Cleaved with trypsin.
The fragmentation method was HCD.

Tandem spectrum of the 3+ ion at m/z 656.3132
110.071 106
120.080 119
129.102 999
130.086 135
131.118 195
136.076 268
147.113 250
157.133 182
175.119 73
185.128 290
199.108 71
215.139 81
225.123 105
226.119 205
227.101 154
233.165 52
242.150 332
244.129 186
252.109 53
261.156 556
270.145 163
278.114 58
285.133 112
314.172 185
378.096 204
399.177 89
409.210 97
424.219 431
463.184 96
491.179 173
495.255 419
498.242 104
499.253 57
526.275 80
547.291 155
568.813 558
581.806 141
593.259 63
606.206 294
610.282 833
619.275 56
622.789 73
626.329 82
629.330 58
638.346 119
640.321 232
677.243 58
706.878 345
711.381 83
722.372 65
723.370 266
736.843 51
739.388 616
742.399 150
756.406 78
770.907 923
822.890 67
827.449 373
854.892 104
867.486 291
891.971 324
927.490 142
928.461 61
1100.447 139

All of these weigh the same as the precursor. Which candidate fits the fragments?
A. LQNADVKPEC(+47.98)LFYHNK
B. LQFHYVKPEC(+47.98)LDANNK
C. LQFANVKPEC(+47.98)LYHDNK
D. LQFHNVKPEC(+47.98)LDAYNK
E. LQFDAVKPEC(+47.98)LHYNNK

Option D.

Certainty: 90%
Marked peaks: 110.071 immonium H | 120.080 immonium F | 129.102 y1-H2O+ | 130.086 y1-NH3+ | 136.076 immonium Y | 147.113 y1+ | 199.108 int PE-CO | 225.123 b2-NH3+ | 227.101 int PE | 242.150 b2+ | 244.129 y2-NH3+ | 252.109 int HN | 261.156 y2+ | 278.114 int YN | 285.133 int FH | 378.096 int PEC(+47.98) | 399.177 int FHN | 424.219 y3+ | 491.179 int PEC(+47.98)L | 495.255 y4+ | 498.242 int FHNV | 526.275 b4+ | 547.291 b9++ | 593.259 y5-NH3+ | 606.206 int PEC(+47.98)LD | 610.282 y5+ | 622.789 b10++ | 640.321 b5+ | 677.243 int PEC(+47.98)LDA | 723.370 y6+ | 736.843 b12++ | 739.388 b6+ | 854.892 y14-NH3++ | 867.486 b7+ | 1100.447 y9+